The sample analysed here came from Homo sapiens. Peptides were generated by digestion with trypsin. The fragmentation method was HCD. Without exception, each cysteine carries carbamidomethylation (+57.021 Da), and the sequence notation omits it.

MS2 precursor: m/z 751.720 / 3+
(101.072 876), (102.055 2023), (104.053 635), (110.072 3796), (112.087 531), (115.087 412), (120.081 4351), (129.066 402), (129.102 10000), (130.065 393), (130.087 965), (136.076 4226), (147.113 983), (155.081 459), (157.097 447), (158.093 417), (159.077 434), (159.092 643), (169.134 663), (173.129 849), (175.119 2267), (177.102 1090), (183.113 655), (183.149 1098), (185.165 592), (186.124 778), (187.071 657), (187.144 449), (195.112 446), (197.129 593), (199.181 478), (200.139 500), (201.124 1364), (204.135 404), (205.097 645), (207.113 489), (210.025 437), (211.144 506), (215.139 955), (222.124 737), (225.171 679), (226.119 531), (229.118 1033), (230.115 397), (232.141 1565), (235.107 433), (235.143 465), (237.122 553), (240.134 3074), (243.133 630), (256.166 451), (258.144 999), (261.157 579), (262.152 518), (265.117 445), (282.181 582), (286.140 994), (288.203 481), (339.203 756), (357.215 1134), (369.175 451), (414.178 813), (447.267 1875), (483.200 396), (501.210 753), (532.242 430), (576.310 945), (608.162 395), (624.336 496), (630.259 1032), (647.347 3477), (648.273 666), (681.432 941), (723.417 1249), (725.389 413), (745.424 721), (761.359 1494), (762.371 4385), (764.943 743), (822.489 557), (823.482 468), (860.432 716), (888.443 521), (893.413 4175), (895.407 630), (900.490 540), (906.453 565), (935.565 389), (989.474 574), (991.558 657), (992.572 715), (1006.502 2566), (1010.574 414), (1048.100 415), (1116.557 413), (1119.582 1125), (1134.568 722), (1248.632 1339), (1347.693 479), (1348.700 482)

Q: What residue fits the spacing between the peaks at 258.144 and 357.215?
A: The interval measures 99.071 and matches valine (V), residue mass 99.068.

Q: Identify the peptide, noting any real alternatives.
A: EKVGEVTYVELLMDAEGKSR
Match probability: 0.99

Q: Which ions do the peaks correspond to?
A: 102.06 = a(1), 104.05 = immonium M, 112.09 = immonium R-NH3, 136.08 = immonium Y, 158.09 = y(1)-NH3, 175.12 = y(1), 240.13 = b(2)-H2O, 258.14 = b(2), 262.15 = y(2), 286.14 = int VGE, 339.20 = b(3)-H2O, 357.22 = b(3), 447.27 = y(4), 576.31 = y(5), 624.34 = b(11)++, 647.35 = y(6), 725.39 = b(7)-H2O, 762.37 = y(7), 888.44 = b(8)-H2O, 893.41 = y(8), 906.45 = b(8), 989.47 = y(9)-NH3, 1006.50 = y(9), 1116.56 = b(10)-H2O, 1119.58 = y(10), 1134.57 = b(10), 1248.63 = y(11), 1347.69 = y(12), 1348.70 = y(12) isotope

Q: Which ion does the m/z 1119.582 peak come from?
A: Peak at m/z 1119.582, assigned y(10): the last 10 residues (LLMDAEGKSR), charge 1+.

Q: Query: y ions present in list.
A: y1, y2, y4, y5, y6, y7, y8, y9, y10, y11 and y12.

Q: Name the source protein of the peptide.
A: Heterogeneous nuclear ribonucleoprotein M (HNRNPM, P52272), residues 93 to 112.